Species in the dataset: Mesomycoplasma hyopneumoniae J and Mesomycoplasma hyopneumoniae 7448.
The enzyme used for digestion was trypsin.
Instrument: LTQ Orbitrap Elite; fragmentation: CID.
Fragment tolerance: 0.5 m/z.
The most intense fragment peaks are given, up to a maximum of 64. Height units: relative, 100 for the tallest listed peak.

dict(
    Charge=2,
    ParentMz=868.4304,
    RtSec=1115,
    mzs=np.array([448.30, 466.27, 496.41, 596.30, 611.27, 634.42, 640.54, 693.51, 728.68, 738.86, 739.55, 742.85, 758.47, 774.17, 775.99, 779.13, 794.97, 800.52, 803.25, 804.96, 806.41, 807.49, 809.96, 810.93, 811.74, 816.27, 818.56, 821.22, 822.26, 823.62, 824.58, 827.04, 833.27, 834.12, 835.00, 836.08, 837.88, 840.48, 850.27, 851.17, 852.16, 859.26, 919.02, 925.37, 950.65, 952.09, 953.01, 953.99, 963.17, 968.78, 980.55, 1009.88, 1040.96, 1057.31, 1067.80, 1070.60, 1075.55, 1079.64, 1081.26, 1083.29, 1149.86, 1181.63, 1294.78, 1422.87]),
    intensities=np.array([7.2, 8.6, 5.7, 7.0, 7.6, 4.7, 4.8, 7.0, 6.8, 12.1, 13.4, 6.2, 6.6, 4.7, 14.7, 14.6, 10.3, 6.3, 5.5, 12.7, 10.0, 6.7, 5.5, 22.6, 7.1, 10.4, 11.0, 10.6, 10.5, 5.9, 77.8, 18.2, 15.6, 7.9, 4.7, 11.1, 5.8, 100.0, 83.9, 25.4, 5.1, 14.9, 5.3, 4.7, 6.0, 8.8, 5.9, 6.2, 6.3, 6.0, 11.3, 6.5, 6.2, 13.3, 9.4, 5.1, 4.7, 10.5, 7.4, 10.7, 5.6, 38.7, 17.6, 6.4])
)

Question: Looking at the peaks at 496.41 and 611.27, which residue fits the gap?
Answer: The peaks are 114.86 apart, matching aspartate (D) with residue mass 115.03.

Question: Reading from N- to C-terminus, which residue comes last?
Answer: Lysine, K.

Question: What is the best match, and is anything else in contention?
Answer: NAQQINSLQQDYVSK
Probability correct: 0.99
Other contenders: none

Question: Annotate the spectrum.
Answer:
y4 496.41
y5 611.27
y6 739.55
y13^2 775.99
parent-H2O^2 859.26
y8 980.55
y9 1067.80
y10 1181.63
y11 1294.78
y12 1422.87

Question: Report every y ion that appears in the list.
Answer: y4, y5, y6, y8, y9, y10, y11, y12 and y13.

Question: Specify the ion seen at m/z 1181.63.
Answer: m/z 1181.63 is y10: the last 10 residues (NSLQQDYVSK), charge 1+.

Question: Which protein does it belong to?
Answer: Putative lipoprotein (MHJ_0213, Q4AAB7, Mesomycoplasma hyopneumoniae), residues 201 to 215.